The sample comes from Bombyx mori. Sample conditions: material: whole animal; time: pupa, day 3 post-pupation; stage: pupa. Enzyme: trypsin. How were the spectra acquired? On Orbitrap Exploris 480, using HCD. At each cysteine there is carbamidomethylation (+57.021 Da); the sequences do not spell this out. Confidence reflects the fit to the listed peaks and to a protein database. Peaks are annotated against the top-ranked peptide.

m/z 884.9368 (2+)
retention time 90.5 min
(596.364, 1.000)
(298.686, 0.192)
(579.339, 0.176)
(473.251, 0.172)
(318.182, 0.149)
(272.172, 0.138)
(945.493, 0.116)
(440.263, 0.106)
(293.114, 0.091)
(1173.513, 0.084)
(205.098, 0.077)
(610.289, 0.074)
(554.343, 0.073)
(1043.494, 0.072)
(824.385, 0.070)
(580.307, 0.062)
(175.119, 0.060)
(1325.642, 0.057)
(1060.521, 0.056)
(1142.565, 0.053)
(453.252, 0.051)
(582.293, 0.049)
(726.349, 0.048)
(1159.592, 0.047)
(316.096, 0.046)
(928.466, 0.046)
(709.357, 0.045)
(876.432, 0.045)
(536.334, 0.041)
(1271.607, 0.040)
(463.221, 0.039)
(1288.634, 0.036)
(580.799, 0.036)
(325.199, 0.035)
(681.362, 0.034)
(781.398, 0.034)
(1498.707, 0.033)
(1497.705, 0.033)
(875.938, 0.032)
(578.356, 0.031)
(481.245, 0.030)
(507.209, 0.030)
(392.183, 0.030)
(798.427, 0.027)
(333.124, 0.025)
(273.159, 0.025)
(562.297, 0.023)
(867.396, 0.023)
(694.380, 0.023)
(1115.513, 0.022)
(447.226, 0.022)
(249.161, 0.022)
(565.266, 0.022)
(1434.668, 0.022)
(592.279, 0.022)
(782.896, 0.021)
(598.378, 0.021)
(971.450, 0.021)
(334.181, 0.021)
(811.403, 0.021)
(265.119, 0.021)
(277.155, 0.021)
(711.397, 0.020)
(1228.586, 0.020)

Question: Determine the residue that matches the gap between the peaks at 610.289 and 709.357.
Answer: Here the gap is 99.068, a match for valine (V) with its residue mass of 99.068.

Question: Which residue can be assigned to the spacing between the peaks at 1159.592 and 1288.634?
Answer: Observed difference: 129.042. Matching residue: glutamate (E). Residue mass: 129.043.

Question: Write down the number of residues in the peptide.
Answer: Length: 15 residues.

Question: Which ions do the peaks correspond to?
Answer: 175.119 y1 | 205.098 b2 | 249.161 internal LY-CO | 265.119 internal YE-CO | 272.172 y2 | 277.155 internal LY | 293.114 internal YE | 318.182 b3 | 325.199 internal PAR | 392.183 internal YEV | 453.252 a4 | 463.221 internal GLYE | 473.251 y8++ | 481.245 b4 | 507.209 internal YEVD | 579.339 y5-NH3 | 582.293 a5 | 592.279 b5-H2O | 596.364 y5 | 610.289 b5 | 681.362 a6 | 709.357 b6 | 711.397 y6 | 726.349 y12++ | 781.398 y7-NH3 | 782.896 y13++ | 798.427 y7 | 811.403 y14++ | 824.385 b7 | 875.938 prec-H2O++ | 876.432 prec-NH3++ | 928.466 y8-NH3 | 945.493 y8 | 971.450 b8 | 1043.494 y9-NH3 | 1060.521 y9 | 1142.565 y10-NH3 | 1159.592 y10 | 1173.513 b10 | 1271.607 y11-NH3 | 1288.634 y11 | 1434.668 y12-NH3 | 1497.705 b13 | 1498.707 b13 13C

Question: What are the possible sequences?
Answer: FGLYEVDFSDPARPR, secure, 99%

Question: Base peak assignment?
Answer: m/z 596.364 is y5: the last 5 residues (PARPR), charge 1+.

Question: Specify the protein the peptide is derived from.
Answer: Cytosolic beta-glucosidase (A0A8R2GBU8), residues 452 to 466; the same sequence is also encoded elsewhere (other genes: 1).

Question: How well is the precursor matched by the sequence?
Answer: The calculated m/z equals 884.9363; accordingly, the error equals +0.6 ppm.